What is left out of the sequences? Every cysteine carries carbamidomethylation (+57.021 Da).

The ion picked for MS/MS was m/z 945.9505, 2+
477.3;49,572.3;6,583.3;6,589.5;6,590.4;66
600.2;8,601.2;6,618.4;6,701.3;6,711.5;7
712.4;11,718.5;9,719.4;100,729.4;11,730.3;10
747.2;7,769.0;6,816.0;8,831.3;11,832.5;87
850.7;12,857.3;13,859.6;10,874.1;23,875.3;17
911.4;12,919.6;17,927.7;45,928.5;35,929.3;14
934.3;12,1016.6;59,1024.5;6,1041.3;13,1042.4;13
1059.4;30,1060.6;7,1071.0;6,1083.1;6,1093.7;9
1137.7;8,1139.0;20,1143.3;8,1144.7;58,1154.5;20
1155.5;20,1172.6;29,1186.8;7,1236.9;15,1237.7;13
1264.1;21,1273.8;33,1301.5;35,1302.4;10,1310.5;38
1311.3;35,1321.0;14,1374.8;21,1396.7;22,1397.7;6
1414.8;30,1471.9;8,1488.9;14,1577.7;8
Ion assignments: 477.3 is y3 +YER(+10), 590.4 is y4 +I, 719.4 is y5 +E, 832.5 is y6 +L, 1016.6 is y8 +AL, 1144.7 is y9 +Q, 1273.8 is y10 +E, 1374.8 is y11 +T, 1488.9 is y12 +N, 618.4 is b6, 747.2 is b7 +E, 1059.4 is b10 +QAL, 1172.6 is b11 +L, 1301.5 is b12 +E, 1414.8 is b13 +I, 1577.7 is b14 +Y, 572.3 is y4-H2O, 701.3 is y5-H2O, 1471.9 is y12-NH3, 600.2 is b6-H2O, 729.4 is b7-H2O, 857.3 is b8-H2O, 1154.5 is b11-H2O, 1155.5 is b11-NH3, 1396.7 is b13-H2O, 1060.6 is b10 isotope, 1302.4 is b12 isotope
Peptide candidates:
1. DGTENTEQALLEIYER(+10) 0.99
PTMs: a heavy SILAC label on R16
Formula: C73[13C]6H125N17[15N]4O32
Calculated mass: 1889.8882 Da
Share of listed intensity explained: 60%
Cleavages seen: 10 of 15
Protein match: DNA-directed RNA polymerase subunit beta (rpoB, A6QEJ4)
Precursor neutral mass: 1889.886 Da
Order taken from the database: D1-E4, A9-L10, E15-R16

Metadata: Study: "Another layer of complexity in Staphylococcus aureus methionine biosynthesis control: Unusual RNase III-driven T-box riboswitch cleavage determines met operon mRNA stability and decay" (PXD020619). The biological source of the sample is Staphylococcus aureus subsp. aureus str. Newman. The protease used was trypsin. MS2 resolution: low (0.5 m/z tolerance).